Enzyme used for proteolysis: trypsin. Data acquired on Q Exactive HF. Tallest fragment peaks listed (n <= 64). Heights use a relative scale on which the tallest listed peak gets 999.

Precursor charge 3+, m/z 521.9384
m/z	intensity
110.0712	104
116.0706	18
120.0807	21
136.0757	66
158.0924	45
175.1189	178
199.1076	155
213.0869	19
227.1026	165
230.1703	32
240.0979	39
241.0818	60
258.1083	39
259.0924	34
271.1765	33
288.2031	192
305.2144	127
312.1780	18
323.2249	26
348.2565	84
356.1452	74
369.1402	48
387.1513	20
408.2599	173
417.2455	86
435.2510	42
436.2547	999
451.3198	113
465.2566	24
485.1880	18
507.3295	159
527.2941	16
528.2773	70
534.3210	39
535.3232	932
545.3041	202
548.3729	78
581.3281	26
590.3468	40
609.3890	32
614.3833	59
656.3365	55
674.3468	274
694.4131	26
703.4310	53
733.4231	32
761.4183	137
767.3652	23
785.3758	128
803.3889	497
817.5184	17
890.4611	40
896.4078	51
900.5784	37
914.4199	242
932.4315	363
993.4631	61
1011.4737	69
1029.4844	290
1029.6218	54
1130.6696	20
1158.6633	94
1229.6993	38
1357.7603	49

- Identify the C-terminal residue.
  R, that is, arginine.

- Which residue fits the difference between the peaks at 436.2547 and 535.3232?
  The residue mass of valine (V) is 99.0684, which matches the gap of 99.0685.

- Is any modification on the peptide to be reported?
  Affirmative: a TMTpro tag on the N-terminus.

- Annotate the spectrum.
  y1+ +R = 175.1189; y2+ +L = 288.2031; y3+ +E = 417.2455; y4+ +Q = 545.3041; y5+ +E = 674.3468; y6+ +E = 803.3889; y7+ +E = 932.4315; y8+ +P = 1029.4844; b1+ +[+304.2071]-M = 436.2547; b2+ +V = 535.3232; b4+ +PE = 761.4183; b5+ +E = 890.4611; y1-NH3+ = 158.0924; y2-NH3+ = 271.1765; y4-H2O+ = 527.2941; y4-NH3+ = 528.2773; y5-H2O+ = 656.3365; y6-H2O+ = 785.3758; y7-H2O+ = 914.4199; y8-H2O+ = 1011.4737; a1+ = 408.2599; a2+ = 507.3295; a4+ = 733.4231; int(PE-CO) = 199.1076; int(PE) = 227.1026; int(EQ-H2O) = 240.0979; int(EE-H2O) = 241.0818; int(EQ) = 258.1083; int(EE) = 259.0924; int(PEE) = 356.1452; int(EEQ-H2O) = 369.1402; int(EEQ) = 387.1513; int(PEEE) = 485.1880; intact tag = 305.2144

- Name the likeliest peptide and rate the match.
  [+304.2071]-MVPEEEQELR
Estimated confidence: 0.99
Could also be: none in contention

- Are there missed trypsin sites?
  No.